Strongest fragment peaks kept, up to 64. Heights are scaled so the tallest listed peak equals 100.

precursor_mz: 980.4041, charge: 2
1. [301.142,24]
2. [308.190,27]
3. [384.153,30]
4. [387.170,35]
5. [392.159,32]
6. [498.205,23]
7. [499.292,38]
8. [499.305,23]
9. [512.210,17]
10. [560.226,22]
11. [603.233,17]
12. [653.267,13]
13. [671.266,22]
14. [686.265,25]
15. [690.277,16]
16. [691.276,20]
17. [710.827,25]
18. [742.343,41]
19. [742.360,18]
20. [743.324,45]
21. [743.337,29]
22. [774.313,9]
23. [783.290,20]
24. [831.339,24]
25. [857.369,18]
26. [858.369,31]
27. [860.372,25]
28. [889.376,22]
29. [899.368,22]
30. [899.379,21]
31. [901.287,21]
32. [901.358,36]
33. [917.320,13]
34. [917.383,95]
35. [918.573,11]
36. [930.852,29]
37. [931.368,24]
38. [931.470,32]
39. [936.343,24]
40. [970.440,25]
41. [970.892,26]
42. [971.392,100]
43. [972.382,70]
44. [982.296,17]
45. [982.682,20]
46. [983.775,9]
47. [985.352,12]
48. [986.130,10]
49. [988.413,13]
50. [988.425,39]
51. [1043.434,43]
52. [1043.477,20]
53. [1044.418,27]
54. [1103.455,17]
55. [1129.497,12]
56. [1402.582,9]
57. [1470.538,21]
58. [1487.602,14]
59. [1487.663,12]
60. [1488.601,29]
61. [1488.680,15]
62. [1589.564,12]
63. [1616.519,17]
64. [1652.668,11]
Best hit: ASGQESEEVADDY(ph)QPVR
Reliability: 99%
Modifications: phosphorylation on Y13; Error: +2.1 ppm; Source protein: E3 ubiquitin-protein ligase RNF168 (RNF168, Q8IYW5); Protein positions: 92-108; Organism: Homo sapiens
Matched peaks: 499.31 is y(4), 560.23 is b(6), 671.27 is b(7)-H2O, 857.37 is y(6), 899.38 is b(9)-H2O, 901.36 is y(15)++, 917.38 is b(9), 971.39 is p-H2O++, 972.38 is y(7), 988.43 is b(10), 1043.43 is y(8), 1103.46 is b(11), 1487.60 is y(12), 1589.56 is b(14)

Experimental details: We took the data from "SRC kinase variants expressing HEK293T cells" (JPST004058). The sample was sourced from Homo sapiens. Recorded for this sample: strain: HEK293T; material: cell lysate; extract: TiO2 phosphopeptide enrichment. Digestion protease: trypsin.